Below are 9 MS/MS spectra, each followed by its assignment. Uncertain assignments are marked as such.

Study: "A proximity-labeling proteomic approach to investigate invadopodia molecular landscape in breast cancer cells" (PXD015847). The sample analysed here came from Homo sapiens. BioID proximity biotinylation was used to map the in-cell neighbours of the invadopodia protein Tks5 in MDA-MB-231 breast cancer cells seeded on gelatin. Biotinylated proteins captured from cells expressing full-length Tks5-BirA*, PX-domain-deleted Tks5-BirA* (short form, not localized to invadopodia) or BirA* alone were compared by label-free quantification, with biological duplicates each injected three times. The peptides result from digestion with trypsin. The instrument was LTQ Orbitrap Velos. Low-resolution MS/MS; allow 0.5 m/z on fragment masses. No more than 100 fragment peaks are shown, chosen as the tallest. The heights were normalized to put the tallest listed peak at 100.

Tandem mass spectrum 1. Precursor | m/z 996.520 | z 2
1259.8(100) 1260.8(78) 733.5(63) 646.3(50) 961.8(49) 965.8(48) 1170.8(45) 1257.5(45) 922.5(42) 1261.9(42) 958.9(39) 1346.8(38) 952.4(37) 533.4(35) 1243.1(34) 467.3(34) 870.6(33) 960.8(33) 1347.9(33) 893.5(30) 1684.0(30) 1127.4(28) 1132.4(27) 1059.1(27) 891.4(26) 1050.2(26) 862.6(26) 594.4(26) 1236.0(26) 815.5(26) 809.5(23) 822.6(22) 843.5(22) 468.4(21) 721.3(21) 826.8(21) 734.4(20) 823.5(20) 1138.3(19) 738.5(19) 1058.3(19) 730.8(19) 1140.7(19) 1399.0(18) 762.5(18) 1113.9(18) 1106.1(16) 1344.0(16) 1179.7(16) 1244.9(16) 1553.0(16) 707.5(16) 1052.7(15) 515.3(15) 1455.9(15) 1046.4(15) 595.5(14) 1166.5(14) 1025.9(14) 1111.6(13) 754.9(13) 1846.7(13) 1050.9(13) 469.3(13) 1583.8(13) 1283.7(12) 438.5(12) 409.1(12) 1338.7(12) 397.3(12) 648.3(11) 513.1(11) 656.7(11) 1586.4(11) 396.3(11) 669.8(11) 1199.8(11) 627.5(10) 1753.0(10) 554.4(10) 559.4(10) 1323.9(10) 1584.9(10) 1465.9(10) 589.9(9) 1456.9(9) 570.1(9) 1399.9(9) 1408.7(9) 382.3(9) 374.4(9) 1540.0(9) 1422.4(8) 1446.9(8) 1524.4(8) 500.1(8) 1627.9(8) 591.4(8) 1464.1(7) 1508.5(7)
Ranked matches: {"[Formyl]-LEFDLSPLNLDIGQVYK": "strong"}
Measured neutral mass: 1991.025 Da
Order not shown by the fragments: L1-D4, P7-L10, V15-K17
What each peak is:
y5 594.4
y6 707.5
y7 822.6
y11 1259.8
y12 1346.8
y13^2+ 730.8
b4 533.4
b5 646.3
b6 733.5
b10 1170.8
b13 1455.9
b14 1583.8
b4-18 515.3
b6 M+1 734.4
y11 M+1 1260.8
y12 M+1 1347.9
b13 M+1 1456.9
b14 M+1 1584.9

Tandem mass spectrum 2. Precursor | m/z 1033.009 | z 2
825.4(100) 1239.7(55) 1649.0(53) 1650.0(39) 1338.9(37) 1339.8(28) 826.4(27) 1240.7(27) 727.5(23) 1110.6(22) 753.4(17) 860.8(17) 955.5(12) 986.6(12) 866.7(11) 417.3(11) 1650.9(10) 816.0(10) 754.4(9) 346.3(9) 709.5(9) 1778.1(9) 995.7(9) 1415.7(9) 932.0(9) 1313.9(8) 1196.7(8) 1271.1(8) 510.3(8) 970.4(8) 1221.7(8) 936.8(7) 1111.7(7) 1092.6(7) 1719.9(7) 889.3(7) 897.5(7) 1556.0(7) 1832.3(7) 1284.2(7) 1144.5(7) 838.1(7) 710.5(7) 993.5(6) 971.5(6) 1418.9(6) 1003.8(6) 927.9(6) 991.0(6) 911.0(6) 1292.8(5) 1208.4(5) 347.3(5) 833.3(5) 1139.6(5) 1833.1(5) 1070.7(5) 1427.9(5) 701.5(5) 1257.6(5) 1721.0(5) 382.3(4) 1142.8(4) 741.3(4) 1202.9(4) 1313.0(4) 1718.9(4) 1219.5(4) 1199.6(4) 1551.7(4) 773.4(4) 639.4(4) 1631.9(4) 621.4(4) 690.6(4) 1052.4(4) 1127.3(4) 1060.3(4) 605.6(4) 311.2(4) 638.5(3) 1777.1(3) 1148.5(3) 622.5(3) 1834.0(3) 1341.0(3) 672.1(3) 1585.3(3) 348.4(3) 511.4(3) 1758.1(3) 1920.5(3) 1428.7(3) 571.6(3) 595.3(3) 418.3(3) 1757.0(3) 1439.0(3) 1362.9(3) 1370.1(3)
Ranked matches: {"[Acetyl]-VFGAPNVVEDEIDQYLSK": "strong"}
Measured neutral mass: 2064.003 Da
Order not shown by the fragments: V1-F2, P5-V7, L16-K18
What each peak is:
y4 510.3
y5 638.5
y6 753.4
y7 866.7
y8 995.7
y9 1110.6
y10 1239.7
y11 1338.9
y14 1649.0
y14^2+ 825.4
y15 1719.9
y15^2+ 860.8
y16 1777.1
b3 346.3
b4 417.3
b7 727.5
b9 955.5
b10 1070.7
b11 1199.6
b13 1427.9
b14 1556.0
b15 1718.9
y5-17 621.4
y9-18 1092.6
y10-18 1221.7
y14-17 1631.9
y14-18^2+ 816.0
b7-18 709.5
b4 M+1 418.3
y4 M+1 511.4
y6 M+1 754.4
y9 M+1 1111.7
y10 M+1 1240.7
y11 M+1 1339.8
b13 M+1 1428.7
y14 M+1 1650.0
y15 M+1 1721.0

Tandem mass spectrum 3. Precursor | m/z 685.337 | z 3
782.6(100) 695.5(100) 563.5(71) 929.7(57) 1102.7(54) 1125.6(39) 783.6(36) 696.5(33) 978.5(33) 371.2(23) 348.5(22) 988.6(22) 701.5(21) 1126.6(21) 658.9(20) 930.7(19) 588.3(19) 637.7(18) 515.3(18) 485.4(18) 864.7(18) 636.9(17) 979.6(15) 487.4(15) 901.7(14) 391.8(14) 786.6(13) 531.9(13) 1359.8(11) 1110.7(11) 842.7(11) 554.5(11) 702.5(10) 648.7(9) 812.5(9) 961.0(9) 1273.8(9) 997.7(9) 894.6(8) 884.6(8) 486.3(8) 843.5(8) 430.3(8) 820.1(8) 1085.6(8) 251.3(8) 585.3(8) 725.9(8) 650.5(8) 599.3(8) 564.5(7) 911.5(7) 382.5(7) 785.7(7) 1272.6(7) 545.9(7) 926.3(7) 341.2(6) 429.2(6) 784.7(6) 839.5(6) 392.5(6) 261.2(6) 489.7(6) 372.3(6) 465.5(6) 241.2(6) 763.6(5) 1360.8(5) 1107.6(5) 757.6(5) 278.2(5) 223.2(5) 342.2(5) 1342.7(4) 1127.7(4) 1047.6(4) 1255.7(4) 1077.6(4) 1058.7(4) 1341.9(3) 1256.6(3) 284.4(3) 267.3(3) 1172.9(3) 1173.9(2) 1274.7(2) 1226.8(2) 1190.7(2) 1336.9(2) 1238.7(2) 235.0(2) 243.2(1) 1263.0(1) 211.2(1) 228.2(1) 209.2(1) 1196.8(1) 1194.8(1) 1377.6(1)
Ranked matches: {"[Carbamidomethyl]-ATENDIYNFFSPLNPVR": "weak", "ATE[Carbamidomethyl]NDIYNFFSPLNPVR": "very weak", "ATEND[Carbamidomethyl]IYNFFSPLNPVR": "very weak"}
Too few site-determining ions to place the modification firmly.
Measured neutral mass: 2052.989 Da
What each peak is (best match):
y3 371.2
y4 485.4
y6 695.5
y6^2+ 348.5
y7 782.6
y7^2+ 391.8
y8 929.7
y8^2+ 465.5
y10 1190.7
b5 588.3
b6 701.5
b8 978.5
b9 1125.6
b9^2+ 563.5
b10 1272.6
b10^2+ 636.9
b11 1359.8
b14^2+ 842.7
y14-18^2+ 839.5
b3-18 341.2
b9-18^2+ 554.5
y3 M+1 372.3
y6 M+1 696.5
b6 M+1 702.5
y7 M+1 783.6
y8 M+1 930.7
b8 M+1 979.6
b9 M+1 1126.6
b11 M+1 1360.8

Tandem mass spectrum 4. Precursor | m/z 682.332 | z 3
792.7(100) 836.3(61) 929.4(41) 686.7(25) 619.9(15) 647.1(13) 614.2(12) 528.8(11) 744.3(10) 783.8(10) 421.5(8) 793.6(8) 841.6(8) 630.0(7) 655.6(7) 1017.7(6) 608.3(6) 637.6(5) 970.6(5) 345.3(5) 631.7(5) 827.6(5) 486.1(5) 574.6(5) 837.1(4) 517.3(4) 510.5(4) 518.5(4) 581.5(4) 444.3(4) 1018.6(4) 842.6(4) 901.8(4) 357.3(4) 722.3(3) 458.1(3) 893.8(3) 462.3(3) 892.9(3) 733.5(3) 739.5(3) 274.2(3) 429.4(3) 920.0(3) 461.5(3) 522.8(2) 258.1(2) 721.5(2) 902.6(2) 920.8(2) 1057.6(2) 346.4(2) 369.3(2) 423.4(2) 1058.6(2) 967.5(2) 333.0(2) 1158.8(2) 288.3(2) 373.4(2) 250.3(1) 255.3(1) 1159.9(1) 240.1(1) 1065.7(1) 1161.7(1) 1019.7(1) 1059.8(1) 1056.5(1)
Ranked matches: {"STWSPDPIGHNPTH[Carbamidomethyl]LSNK": "moderate"}
Measured neutral mass: 2043.974 Da
What each peak is:
y10 1161.7
y10^2+ 581.5
y12^2+ 686.7
y13^2+ 744.3
y14^3+ 528.8
y15^2+ 836.3
y16^2+ 929.4
y16^3+ 619.9
b16^2+ 892.9
y14^2+ or b14^2+ 792.7

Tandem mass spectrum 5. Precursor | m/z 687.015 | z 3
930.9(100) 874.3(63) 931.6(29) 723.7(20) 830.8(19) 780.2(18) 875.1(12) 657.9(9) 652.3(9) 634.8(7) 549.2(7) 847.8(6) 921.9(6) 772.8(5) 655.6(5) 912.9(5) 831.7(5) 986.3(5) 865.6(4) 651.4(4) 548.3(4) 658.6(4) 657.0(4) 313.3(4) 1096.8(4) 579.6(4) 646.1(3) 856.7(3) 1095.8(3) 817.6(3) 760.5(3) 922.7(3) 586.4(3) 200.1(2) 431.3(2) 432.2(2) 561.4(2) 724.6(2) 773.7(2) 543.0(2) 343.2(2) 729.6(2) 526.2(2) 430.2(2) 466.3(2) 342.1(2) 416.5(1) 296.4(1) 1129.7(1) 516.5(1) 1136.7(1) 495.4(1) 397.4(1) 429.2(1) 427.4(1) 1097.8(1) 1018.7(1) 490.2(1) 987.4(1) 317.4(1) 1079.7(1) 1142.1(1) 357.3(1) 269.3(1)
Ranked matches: {"AQLSTILEEEKAQQEE[Carbamidomethyl]R": "very weak", "AQLSTILEEE[Carbamidomethyl]KAQQEER": "very weak", "AQLSTILEE[Carbamidomethyl]EKAQQEER": "very weak", "AQLSTILEEEKAQQE[Carbamidomethyl]ER": "very weak"}
Too few site-determining ions to place the modification firmly.
Measured neutral mass: 2058.023 Da
What each peak is (best match):
y11^2+ 723.7
y12^2+ 780.2
y13^2+ 830.8
y14^2+ 874.3
y15^2+ 930.9
b2 200.1
b3 313.3

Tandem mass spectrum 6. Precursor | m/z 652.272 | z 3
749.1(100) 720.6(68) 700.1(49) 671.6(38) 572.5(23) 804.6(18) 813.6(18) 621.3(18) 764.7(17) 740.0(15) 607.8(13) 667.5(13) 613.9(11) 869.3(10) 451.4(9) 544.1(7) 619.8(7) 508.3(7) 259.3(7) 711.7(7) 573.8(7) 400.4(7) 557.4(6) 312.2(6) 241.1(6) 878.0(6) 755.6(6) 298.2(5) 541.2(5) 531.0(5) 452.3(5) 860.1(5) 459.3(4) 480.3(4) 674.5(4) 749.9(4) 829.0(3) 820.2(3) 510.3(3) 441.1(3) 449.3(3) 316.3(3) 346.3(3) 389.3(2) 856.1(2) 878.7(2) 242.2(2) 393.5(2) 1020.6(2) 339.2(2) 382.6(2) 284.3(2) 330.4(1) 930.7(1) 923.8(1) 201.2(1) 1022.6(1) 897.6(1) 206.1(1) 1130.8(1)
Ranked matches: {"EAEEGPTGASESQDS[Phospho]PRK": "strong", "EAEEGPTGASES[Phospho]QDSPRK": "very weak"}
Too few site-determining ions to place the modification firmly.
Measured neutral mass: 1953.794 Da
Order not shown by the fragments: E1-A2, P6-T7, G8-A9, S10-E11, S12-K18
What each peak is (best match):
y7^2+ 449.3
y9^2+ 557.4
y11^2+ 621.3
y13^2+ 720.6
y14^2+ 749.1
y15^2+ 813.6
y16^2+ 878.0
b4 459.3
y9-98^2+ 508.3
y11-98^2+ 572.5
y14-98^2+ 700.1
y14-18^2+ 740.0
y15-98^2+ 764.7
y15-18^2+ 804.6
y16-98^2+ 829.0
b3-18 312.2
b17-98^2+ 856.1
y12^2+ or y13-98^2+ 671.6
y16-17^2+ or y16-18^2+ 869.3

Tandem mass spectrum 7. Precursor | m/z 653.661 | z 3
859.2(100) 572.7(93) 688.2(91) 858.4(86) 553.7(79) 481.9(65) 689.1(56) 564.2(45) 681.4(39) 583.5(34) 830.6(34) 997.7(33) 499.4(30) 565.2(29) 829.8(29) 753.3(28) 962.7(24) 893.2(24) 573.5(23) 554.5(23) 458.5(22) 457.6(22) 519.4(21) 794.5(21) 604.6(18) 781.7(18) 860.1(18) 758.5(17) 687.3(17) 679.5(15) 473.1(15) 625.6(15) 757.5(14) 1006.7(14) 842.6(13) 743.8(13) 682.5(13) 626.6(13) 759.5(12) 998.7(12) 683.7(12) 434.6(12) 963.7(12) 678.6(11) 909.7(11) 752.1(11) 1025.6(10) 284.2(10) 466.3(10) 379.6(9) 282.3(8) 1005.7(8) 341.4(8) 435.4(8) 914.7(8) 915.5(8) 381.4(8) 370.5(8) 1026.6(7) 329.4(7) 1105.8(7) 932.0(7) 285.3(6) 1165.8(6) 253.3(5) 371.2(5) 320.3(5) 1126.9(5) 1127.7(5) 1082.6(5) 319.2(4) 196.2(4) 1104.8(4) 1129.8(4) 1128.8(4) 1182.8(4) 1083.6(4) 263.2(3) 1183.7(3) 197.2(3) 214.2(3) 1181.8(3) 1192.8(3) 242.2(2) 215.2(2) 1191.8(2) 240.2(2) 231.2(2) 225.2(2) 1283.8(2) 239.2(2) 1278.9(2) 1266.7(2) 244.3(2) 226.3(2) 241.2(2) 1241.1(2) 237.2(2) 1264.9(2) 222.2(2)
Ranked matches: {"LRGPSGGGE[Carbamidomethyl]EPALSQYQR": "very weak", "[Carbamidomethyl]-LRGPSGGGEEPALSQYQR": "very weak", "LRGPSGGGEE[Carbamidomethyl]PALSQYQR": "very weak"}
Too few site-determining ions to place the modification firmly.
Measured neutral mass: 1957.961 Da
What each peak is (best match):
y3 466.3
y5 681.4
y5^2+ 341.4
y6 794.5
y8 962.7
y8^2+ 481.9
b7 625.6
b10 997.7
b10^2+ 499.4
b12 1165.8
b12^2+ 583.5
b13 1278.9
b17^2+ 893.2
y17-18^2+ 914.7
b2-17 253.3
a2 242.2
y8 M+1 963.7
b10 M+1 998.7

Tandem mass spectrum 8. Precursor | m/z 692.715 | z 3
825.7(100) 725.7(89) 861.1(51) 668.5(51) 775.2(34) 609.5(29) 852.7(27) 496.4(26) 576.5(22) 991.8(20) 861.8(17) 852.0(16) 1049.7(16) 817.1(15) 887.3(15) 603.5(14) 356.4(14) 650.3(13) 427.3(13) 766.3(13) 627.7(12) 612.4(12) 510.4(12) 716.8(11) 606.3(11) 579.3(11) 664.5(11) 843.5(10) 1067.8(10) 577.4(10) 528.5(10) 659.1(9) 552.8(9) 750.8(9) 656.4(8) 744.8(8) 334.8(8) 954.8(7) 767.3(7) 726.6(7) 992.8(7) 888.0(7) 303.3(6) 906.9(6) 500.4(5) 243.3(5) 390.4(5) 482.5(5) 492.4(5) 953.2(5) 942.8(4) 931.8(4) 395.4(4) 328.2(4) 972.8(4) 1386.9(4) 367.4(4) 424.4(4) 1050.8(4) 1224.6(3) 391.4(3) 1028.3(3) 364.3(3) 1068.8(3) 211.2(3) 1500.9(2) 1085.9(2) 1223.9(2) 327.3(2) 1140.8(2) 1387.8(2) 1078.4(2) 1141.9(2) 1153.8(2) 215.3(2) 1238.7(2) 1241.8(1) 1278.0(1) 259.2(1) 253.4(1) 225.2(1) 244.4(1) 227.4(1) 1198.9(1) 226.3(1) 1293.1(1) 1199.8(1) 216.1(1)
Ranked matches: {"[Formyl]-TLLATVDETIPLLPASTHR": "strong"}
Measured neutral mass: 2075.123 Da
Order not shown by the fragments: T1-L2, D7-E8, P11-L13, P14-A15, S16-R19
What each peak is:
y4 500.4
y6 668.5
y6^2+ 334.8
y9 991.8
y9^2+ 496.4
y10^2+ 552.8
y11^2+ 603.5
y13^2+ 725.7
y14^2+ 775.2
y15^2+ 825.7
y16^2+ 861.1
y17^3+ 612.4
b2 243.3
b3 356.4
b4 427.3
b5 528.5
b9 972.8
y3-18 395.4
y4-18 482.5
y12-18^2+ 659.1
b5-18 510.4
b6-18 609.5
b14-18^2+ 744.8
b18-18^2+ 942.8
y9 M+1 992.8

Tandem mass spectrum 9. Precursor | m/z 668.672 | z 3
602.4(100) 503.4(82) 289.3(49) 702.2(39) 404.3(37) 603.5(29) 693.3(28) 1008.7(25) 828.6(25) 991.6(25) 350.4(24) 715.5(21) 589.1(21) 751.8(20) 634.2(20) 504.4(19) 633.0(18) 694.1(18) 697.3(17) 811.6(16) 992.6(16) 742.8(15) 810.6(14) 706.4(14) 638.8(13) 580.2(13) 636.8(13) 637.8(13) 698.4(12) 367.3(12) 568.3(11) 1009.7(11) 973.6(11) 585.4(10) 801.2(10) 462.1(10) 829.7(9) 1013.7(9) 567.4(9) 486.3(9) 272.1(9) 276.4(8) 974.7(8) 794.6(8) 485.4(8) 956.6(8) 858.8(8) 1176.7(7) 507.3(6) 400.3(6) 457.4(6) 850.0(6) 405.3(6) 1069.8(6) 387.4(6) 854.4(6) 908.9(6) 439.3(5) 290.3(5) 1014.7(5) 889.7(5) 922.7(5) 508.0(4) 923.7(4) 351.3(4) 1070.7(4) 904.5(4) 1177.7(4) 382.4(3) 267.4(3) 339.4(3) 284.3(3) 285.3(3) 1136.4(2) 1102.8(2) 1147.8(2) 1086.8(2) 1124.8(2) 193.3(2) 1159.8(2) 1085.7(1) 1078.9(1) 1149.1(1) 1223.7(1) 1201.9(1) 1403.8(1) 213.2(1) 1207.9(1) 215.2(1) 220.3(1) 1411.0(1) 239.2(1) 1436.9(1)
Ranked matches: no peptide assigned
Measured neutral mass: 2002.994 Da